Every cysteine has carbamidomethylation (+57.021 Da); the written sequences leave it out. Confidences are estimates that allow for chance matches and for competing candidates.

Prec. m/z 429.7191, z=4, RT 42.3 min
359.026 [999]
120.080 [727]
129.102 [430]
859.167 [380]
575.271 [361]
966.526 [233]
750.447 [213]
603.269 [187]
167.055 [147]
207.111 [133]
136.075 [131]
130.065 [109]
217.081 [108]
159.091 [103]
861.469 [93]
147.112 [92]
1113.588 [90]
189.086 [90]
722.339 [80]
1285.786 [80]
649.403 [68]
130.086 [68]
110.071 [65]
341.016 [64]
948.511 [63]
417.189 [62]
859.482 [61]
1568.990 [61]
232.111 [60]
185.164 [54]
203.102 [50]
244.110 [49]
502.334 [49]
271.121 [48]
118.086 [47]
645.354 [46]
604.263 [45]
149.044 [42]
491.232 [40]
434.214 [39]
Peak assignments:
120.080: Imm-F
129.102: y1-H2O
130.086: y1-NH3
147.112: y1
159.091: Imm-W
271.121: b2-NH3
417.189: b3
502.334: y4
575.271: a4
603.269: b4
649.403: y5
750.447: y6
861.469: y7-H2O
948.511: y8-H2O
966.526: y8
1113.588: y9
Proposed peptides:
#1 MREWFSETFQKVK - 99%
Elemental formula: C79H118N20O21S | Cleavages seen: 7 of 12 | From protein: Apolipoprotein C-I (APOC1, P02654) | Organism: Homo sapiens | Precursor neutral mass: 1714.847 Da | Stretches of unproven order: M1-E3, S6-E7, Q10-V12

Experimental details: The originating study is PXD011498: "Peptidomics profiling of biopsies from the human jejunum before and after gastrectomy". In terms of species, the sample is from Homo sapiens. The sample: material: jejunum biopsy tissue; extract: peptides, guanidine HCl homogenate, acetonitrile precipitation, HLB solid phase extraction, reduced and alkylated. No protease step here; the peptides were measured undigested. Instrument used: Q Exactive.